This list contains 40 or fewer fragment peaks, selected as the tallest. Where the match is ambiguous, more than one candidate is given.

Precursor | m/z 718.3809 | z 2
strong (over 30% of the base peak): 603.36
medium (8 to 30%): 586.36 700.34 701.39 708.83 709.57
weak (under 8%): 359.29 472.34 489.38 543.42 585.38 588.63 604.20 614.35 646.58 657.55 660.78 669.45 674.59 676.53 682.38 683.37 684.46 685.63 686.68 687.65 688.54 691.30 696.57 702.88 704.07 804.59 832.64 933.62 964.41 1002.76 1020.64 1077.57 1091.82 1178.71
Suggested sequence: TGVSASTW[Dioxidation]AAIIAR - good, 90%
Mods: dioxidation on W8; Chemical formula: C62H102N18O21; Precursor error: +0.4 ppm; Bonds covered: 8 of 13; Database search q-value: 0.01; Protein's organism: Staphylococcus aureus; Precursor neutral mass: 1434.747 Da; Order not shown by the fragments: T1-V3, S4-A5, I12-R14
What each peak is:
359.29	y3
472.34	y4
543.42	y5
614.35	y6
832.64	y7
933.62	y8
1020.64	y9
1178.71	y11
964.41	b10
1077.57	b11
586.36	b7-18
709.57	precursor-18(2+)

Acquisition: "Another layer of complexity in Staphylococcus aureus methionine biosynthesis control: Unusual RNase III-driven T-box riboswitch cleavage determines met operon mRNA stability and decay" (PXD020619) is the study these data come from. The sample was sourced from Staphylococcus aureus subsp. aureus str. Newman. Conditions of this sample: strain: Newman; material: cells; medium: chemically defined medium without methionine; treatment: methionine addition after methionine deprivation; dose: 10 mM methionine; time: 60 min after methionine addition; method: Orbitrap Elite, label-free. The protein sample was treated with trypsin for digestion. Note that fragmentation was by CID. Low-resolution MS/MS; allow 0.5 m/z on fragment masses.